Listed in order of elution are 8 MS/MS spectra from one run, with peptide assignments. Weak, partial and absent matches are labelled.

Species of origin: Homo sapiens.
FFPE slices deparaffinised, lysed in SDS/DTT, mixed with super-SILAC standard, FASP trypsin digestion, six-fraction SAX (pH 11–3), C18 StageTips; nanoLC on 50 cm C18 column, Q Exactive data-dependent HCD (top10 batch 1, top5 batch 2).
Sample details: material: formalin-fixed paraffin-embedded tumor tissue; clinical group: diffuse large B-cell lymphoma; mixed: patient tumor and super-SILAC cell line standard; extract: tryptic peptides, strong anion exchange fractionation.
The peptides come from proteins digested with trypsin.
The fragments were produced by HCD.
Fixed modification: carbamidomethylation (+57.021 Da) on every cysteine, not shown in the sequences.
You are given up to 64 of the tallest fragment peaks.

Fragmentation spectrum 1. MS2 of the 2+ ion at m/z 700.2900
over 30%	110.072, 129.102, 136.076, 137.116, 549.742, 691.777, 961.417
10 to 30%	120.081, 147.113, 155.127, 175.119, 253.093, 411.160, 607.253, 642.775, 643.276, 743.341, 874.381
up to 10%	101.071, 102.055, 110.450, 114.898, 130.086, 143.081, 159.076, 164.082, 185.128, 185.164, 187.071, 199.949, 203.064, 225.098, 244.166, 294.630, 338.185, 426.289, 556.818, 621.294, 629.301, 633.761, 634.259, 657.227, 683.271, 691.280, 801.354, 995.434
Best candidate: N[+0.9840]ADHSMNYQYR
Match confidence: confident
Alternatives: none
Precursor mass error: +2.3 ppm | Intensity explained: 68% | Cleavages seen: 9 of 10 | Residues whose order the peaks leave open: Y8-Q9
Assigned peaks: 175.119 (y1) | 338.185 (y2) | 629.301 (y4) | 743.341 (y5) | 874.381 (y6) | 961.417 (y7) | 549.742 (y8^2+) | 607.253 (y9^2+) | 642.775 (y10^2+) | 187.071 (b2) | 657.227 (b6) | 633.761 (y10-H2O^2+) | 634.259 (y10-NH3^2+) | 159.076 (a2) | 691.280 (parent-H2O^2+) | 691.777 (parent-NH3^2+) | 225.098 (int HS) | 253.093 (int DH) | 411.160 (int ADHS) | 101.071 (Q immonium) | 110.072 (H immonium) | 136.076 (Y immonium) | 643.276 (y10^2+ M+1)

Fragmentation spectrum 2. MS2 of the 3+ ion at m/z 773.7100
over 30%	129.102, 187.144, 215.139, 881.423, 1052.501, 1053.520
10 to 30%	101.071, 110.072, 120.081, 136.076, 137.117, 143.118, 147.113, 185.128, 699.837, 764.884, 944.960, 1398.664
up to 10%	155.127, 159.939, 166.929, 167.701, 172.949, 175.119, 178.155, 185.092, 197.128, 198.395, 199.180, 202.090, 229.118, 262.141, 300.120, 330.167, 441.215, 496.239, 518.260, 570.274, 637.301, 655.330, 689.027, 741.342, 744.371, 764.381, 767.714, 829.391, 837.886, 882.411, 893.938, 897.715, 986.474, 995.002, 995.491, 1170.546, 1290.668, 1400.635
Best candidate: TLDTTLQ[+0.9840]FPYKEPEHSAGQR
Match confidence: tentative
Alternatives: TLDTTLQFPYKEPEHSAGQR isolated at M+1 - doubtful
The extra dalton could be deamidation or an isotope peak.
Assigned peaks (best match): 175.119 (y1) | 518.260 (y5) | 655.330 (y6) | 881.423 (y8) | 441.215 (y8^2+) | 1398.664 (y12) | 699.837 (y12^2+) | 837.886 (y14^2+) | 995.491 (y17^2+) | 215.139 (b2) | 330.167 (b3) | 944.960 (b16^2+) | 764.381 (y13-H2O^2+) | 829.391 (y14-NH3^2+) | 986.474 (y17-H2O^2+) | 197.128 (b2-H2O) | 187.144 (a2) | 767.714 (parent-H2O^3+) | 229.118 (int LD) | 101.071 (Q immonium) | 110.072 (H immonium) | 120.081 (F immonium) | 136.076 (Y immonium)

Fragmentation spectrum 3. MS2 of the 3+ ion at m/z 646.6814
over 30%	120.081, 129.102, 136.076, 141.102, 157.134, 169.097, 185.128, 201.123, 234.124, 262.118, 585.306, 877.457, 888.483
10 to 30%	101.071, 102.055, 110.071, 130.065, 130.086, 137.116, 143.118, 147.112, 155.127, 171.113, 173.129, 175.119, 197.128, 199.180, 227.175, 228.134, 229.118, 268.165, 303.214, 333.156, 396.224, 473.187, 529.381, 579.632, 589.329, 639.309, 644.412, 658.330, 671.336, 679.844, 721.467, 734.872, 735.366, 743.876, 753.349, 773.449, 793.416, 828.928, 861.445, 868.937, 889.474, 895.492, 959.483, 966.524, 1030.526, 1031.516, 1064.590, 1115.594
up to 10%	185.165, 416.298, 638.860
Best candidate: ALPAVQQN[+0.9840]NLDEDLIRK
Match confidence: tentative
Alternatives: ALPAVQQ[+0.9840]NNLDEDLIRK - doubtful; ALPAVQ[+0.9840]QNNLDEDLIRK - doubtful; ALPAVQQNN[+0.9840]LDEDLIRK - doubtful
These differ only in where the modification sits.
Assigned peaks (best match): 147.112 (y1) | 303.214 (y2) | 416.298 (y3) | 529.381 (y4) | 644.412 (y5) | 773.449 (y6) | 888.483 (y7) | 1115.594 (y9) | 679.844 (y11^2+) | 743.876 (y12^2+) | 793.416 (y13^2+) | 828.928 (y14^2+) | 877.457 (y15^2+) | 585.306 (y15^3+) | 185.128 (b2) | 129.102 (y1-H2O) | 130.086 (y1-NH3) | 671.336 (y11-NH3^2+) | 734.872 (y12-H2O^2+) | 735.366 (y12-NH3^2+) | 868.937 (y15-NH3^2+) | 157.134 (a2) | 268.165 (int PAV) | 396.224 (int PAVQ) | 473.187 (int LDED) | 639.309 (int PAVQQN[+0.9840]) | 101.071 (Q immonium) | 102.055 (E immonium)

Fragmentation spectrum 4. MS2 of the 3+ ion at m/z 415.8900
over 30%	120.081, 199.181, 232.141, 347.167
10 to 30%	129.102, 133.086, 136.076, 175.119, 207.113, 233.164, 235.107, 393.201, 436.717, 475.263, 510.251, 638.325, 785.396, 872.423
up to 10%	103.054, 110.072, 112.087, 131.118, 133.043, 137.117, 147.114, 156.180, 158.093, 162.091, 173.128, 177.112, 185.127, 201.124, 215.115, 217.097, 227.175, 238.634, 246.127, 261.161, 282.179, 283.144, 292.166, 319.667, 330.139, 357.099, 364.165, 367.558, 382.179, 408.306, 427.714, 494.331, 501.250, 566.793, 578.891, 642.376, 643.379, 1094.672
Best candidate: LLFSFYKDGR
Match confidence: fairly confident
Alternatives: none
Precursor mass error: -5.8 ppm | Intensity explained: 80% | Cleavages seen: 9 of 9 | Residues whose order the peaks leave open: none
Assigned peaks: 175.119 (y1) | 232.141 (y2) | 347.167 (y3) | 475.263 (y4) | 638.325 (y5) | 319.667 (y5^2+) | 785.396 (y6) | 393.201 (y6^2+) | 872.423 (y7) | 436.717 (y7^2+) | 510.251 (y8^2+) | 566.793 (y9^2+) | 227.175 (b2) | 158.093 (y1-NH3) | 215.115 (y2-NH3) | 330.139 (y3-NH3) | 427.714 (y7-H2O^2+) | 501.250 (y8-H2O^2+) | 199.181 (a2) | 207.113 (int FS-CO) | 217.097 (int FS-H2O) | 233.164 (int LF-CO) | 235.107 (int FS) | 261.161 (int LF) | 292.166 (int YK) | 364.165 (int FSF-H2O) | 382.179 (int FSF) | 112.087 (R-NH3 immonium) | 120.081 (F immonium) | 136.076 (Y immonium)

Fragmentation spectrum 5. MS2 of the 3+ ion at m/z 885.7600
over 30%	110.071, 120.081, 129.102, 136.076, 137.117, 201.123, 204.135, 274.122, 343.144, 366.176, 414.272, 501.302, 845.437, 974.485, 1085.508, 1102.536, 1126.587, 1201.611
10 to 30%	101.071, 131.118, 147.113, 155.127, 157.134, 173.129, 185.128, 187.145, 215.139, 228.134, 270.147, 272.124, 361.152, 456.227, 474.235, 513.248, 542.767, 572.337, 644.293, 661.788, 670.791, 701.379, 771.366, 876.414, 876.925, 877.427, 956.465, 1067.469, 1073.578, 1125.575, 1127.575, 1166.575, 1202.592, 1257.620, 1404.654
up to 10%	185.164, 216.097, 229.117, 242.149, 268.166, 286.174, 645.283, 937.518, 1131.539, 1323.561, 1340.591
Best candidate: ICSIYTQSGENSLVQEGSEASPIGK isolated at M+1
Match confidence: fairly confident
Alternatives: none
Intensity explained: 57% | Cleavages seen: 14 of 24 | Residues whose order the peaks leave open: I1-C2, Y5-S12, G17-S18, P22-I23
Assigned peaks: 147.113 (y1) | 204.135 (y2) | 414.272 (y4) | 501.302 (y5) | 572.337 (y6) | 701.379 (y7) | 845.437 (y9) | 974.485 (y10) | 1102.536 (y11) | 1201.611 (y12) | 274.122 (b2) | 361.152 (b3) | 474.235 (b4) | 1340.591 (b12) | 129.102 (y1-H2O) | 242.149 (y5-H2O^2+) | 956.465 (y10-H2O) | 1085.508 (y11-NH3) | 542.767 (y11-H2O^2+) | 343.144 (b3-H2O) | 456.227 (b4-H2O) | 1323.561 (b12-NH3) | 173.129 (int SI-CO) | 201.123 (int SI) | 216.097 (int QS) | 228.134 (int VQ) | 268.166 (int PIG) | 101.071 (Q immonium) | 136.076 (Y immonium)

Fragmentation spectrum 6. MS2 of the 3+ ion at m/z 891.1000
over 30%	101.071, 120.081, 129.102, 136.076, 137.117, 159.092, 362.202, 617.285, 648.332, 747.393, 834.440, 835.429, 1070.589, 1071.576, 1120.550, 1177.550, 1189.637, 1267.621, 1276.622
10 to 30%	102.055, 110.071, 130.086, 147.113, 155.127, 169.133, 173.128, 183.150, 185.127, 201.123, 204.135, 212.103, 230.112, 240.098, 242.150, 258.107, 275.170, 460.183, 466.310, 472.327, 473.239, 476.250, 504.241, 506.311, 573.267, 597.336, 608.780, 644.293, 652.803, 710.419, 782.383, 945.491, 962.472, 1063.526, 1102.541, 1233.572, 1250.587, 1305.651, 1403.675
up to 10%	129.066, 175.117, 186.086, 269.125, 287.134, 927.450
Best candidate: DKNFQWANTGAAVFGTQSVGTQSAGK isolated at M+1
Match confidence: fairly confident
Alternatives: none
Intensity explained: 58% | Cleavages seen: 13 of 25 | Residues whose order the peaks leave open: D1-A11, G20-Q22
Assigned peaks: 147.113 (y1) | 204.135 (y2) | 275.170 (y3) | 362.202 (y4) | 648.332 (y7) | 747.393 (y8) | 834.440 (y9) | 962.472 (y10) | 1063.526 (y11) | 1120.550 (y12) | 1267.621 (y13) | 1233.572 (b11) | 617.285 (b11^2+) | 652.803 (b12^2+) | 1403.675 (b13) | 129.102 (y1-H2O) | 130.086 (y1-NH3) | 473.239 (y5-NH3) | 1102.541 (y12-H2O) | 1250.587 (y13-NH3) | 608.780 (b11-NH3^2+) | 644.293 (b12-NH3^2+) | 129.066 (int GA) | 186.086 (int AN) | 212.103 (int TQ-H2O) | 230.112 (int TQ) | 242.150 (int AAV) | 269.125 (int ANT-H2O) | 287.134 (int ANT) | 101.071 (Q immonium) | 120.081 (F immonium) | 159.092 (W immonium)

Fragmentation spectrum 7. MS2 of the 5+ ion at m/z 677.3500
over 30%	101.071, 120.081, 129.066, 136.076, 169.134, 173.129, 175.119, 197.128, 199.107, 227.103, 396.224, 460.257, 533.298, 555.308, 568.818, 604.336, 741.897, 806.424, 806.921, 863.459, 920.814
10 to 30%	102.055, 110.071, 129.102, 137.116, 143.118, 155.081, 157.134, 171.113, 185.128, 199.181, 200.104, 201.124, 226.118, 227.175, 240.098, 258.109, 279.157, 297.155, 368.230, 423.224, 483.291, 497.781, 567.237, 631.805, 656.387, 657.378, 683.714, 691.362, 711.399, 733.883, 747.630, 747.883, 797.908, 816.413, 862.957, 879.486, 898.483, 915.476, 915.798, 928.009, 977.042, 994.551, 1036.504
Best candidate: AGAPVPEPPKEEQQQALEQFAAAAAHSTPVRR isolated at M+1
Match confidence: doubtful
Alternatives: AGAPVPEPPKEEQ[+0.9840]QQALEQFAAAAAHSTPVRR - doubtful; AGAPVPEPPKEEQQ[+0.9840]QALEQFAAAAAHSTPVRR - doubtful; AGAPVPEPPKEEQQQ[+0.9840]ALEQFAAAAAHSTPVRR - doubtful
Assigned peaks (best match): 175.119 (y1) | 994.551 (y9) | 497.781 (y9^2+) | 533.298 (y10^2+) | 568.818 (y11^2+) | 604.336 (y12^2+) | 741.897 (y14^2+) | 806.424 (y15^2+) | 862.957 (y16^2+) | 898.483 (y17^2+) | 920.814 (y25^3+) | 129.066 (b2) | 200.104 (b3) | 297.155 (b4) | 396.224 (b5) | 816.413 (b9) | 797.908 (y15-NH3^2+) | 101.071 (a2) | 368.230 (a5) | 157.134 (int AL-CO) | 169.134 (int PV-CO) | 171.113 (int TP-CO) | 185.128 (int AL) | 197.128 (int PV) | 199.107 (int TP) | 226.118 (int GAP) | 227.103 (int PE) | 240.098 (int EQ-H2O) | 258.109 (int EQ) | 423.224 (int PVPE) | 102.055 (E immonium) | 110.071 (H immonium) | 120.081 (F immonium) | 806.921 (y15^2+ M+1) | 863.459 (y16^2+ M+1)

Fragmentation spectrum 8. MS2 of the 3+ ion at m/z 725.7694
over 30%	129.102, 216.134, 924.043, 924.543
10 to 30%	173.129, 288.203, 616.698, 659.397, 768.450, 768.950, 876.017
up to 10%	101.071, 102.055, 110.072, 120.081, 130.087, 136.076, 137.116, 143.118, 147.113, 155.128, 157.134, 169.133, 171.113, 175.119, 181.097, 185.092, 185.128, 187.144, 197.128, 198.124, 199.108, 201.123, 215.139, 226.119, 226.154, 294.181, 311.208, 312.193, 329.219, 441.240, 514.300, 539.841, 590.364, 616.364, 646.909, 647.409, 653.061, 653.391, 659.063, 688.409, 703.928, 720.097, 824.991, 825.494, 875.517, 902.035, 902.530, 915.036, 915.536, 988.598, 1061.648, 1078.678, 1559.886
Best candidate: LSKPTLENLTPVVLRPEIR
Match confidence: confident
Alternatives: none
Precursor mass error: +3.5 ppm | Intensity explained: 61% | Cleavages seen: 12 of 18 | Residues whose order the peaks leave open: L1-S2, P11-R15, P16-E17
Assigned peaks: 175.119 (y1) | 288.203 (y2) | 514.300 (y4) | 1078.678 (y9) | 539.841 (y9^2+) | 590.364 (y10^2+) | 646.909 (y11^2+) | 703.928 (y12^2+) | 768.450 (y13^2+) | 824.991 (y14^2+) | 875.517 (y15^2+) | 924.043 (y16^2+) | 616.364 (y16^3+) | 659.063 (y17^3+) | 201.123 (b2) | 329.219 (b3) | 1061.648 (y9-NH3) | 915.036 (y16-H2O^2+) | 915.536 (y16-NH3^2+) | 311.208 (b3-H2O) | 312.193 (b3-NH3) | 173.129 (a2) | 720.097 (parent-NH3^3+) | 102.055 (E immonium) | 616.698 (y16^3+ M+1) | 647.409 (y11^2+ M+1) | 659.397 (y17^3+ M+1) | 768.950 (y13^2+ M+1) | 825.494 (y14^2+ M+1) | 876.017 (y15^2+ M+1) | 924.543 (y16^2+ M+1)